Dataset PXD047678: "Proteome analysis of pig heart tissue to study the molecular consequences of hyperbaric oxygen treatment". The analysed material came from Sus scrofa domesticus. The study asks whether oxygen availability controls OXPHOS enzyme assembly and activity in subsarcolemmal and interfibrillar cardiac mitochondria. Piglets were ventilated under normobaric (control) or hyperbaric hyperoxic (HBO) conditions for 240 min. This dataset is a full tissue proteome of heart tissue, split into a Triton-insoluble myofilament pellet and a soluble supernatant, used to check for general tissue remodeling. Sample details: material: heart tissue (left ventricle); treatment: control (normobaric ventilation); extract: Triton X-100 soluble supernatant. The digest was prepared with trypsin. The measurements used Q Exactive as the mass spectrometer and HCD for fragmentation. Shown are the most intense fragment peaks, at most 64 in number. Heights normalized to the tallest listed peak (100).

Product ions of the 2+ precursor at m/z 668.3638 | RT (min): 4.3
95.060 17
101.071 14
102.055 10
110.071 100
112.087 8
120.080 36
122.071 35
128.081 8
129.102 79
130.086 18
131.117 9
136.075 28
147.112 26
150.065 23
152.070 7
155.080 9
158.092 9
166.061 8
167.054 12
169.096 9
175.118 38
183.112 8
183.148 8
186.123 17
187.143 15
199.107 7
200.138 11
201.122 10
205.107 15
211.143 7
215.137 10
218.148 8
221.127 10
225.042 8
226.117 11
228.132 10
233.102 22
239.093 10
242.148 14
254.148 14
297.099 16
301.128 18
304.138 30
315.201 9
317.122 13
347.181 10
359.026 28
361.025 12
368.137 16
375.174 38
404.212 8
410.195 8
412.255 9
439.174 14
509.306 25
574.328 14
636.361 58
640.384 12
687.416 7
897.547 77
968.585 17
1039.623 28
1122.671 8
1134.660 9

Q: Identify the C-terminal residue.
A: It is arginine (R).

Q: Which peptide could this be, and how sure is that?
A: (+27.99)-HMAAPLIGQLTR [good]

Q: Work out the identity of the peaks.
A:
- 101.07: Imm-Q
- 110.07: Imm-H
- 112.09: Imm-R-NH3
- 158.09: y_1-NH3
- 166.06: b_1
- 175.12: y_1
- 297.10: b_2
- 368.14: b_3
- 412.26: int. LIGQ
- 439.17: b_4
- 509.31: int. PLIGQ
- 574.33: y_5
- 687.42: y_6
- 897.55: y_8
- 968.59: y_9
- 1039.62: y_10

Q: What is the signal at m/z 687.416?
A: m/z 687.416 is labelled y_6, which refers to the last 6 residues (IGQLTR), charge 1+.

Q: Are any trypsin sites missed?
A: There are none.

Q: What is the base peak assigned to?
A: Peak at m/z 110.071, assigned Imm-H: the immonium ion of histidine.